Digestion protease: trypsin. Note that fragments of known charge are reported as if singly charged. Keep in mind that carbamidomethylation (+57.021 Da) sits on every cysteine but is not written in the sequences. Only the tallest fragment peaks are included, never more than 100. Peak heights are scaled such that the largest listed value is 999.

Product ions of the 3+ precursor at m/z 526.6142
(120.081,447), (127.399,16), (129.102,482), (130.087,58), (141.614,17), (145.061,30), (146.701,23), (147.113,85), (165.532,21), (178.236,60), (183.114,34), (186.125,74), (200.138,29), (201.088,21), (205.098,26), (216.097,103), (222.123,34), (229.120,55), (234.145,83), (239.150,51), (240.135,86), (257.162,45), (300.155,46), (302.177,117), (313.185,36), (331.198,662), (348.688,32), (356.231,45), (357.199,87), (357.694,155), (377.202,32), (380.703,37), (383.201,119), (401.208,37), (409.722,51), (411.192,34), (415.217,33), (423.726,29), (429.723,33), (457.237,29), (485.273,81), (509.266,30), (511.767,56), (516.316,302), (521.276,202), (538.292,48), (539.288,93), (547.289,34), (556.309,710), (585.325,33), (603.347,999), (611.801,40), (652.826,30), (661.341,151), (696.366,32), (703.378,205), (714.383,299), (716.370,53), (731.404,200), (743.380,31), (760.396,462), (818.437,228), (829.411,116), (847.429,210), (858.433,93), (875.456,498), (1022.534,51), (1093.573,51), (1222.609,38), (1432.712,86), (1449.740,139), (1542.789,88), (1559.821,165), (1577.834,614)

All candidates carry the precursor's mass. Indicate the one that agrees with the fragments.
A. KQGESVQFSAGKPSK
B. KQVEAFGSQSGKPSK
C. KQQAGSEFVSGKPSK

B, namely KQVEAFGSQSGKPSK. The b and y ion matches total 8 for A, 27 for B and 10 for C.

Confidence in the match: 99%
Ion assignments:
120.08 → b2-H2O^2
129.10 → y1-H2O
130.09 → y1-NH3
145.06 → int GS
147.11 → y1
186.13 → int GK
201.09 → int EA
205.10 → int FG
216.10 → int SQ
229.12 → int VE
234.15 → y2
239.15 → b2-H2O
240.14 → b2-NH3
257.16 → b2
300.16 → int VEA
302.18 → y6^2
313.19 → y3-H2O
331.20 → y3
356.23 → b3
357.20 → y7-H2O^2
357.69 → y7-NH3^2
380.70 → b7^2
401.21 → y8-NH3^2
409.72 → y8^2
415.22 → b8-H2O^2
429.72 → y9-NH3^2
485.27 → b4
511.77 → y10^2
516.32 → y5
539.29 → b5-NH3
547.29 → y11^2
556.31 → b5
603.35 → y6
611.80 → y12^2
652.83 → y13-NH3^2
661.34 → y13^2
703.38 → b6
714.38 → y7-NH3
716.37 → b14^2
731.40 → y7
743.38 → b7-NH3
760.40 → b7
818.44 → y8
847.43 → b8
858.43 → y9-NH3
875.46 → y9
1022.53 → y10
1093.57 → y11
1222.61 → y12
1432.71 → y14-NH3
1449.74 → y14
1577.83 → precursor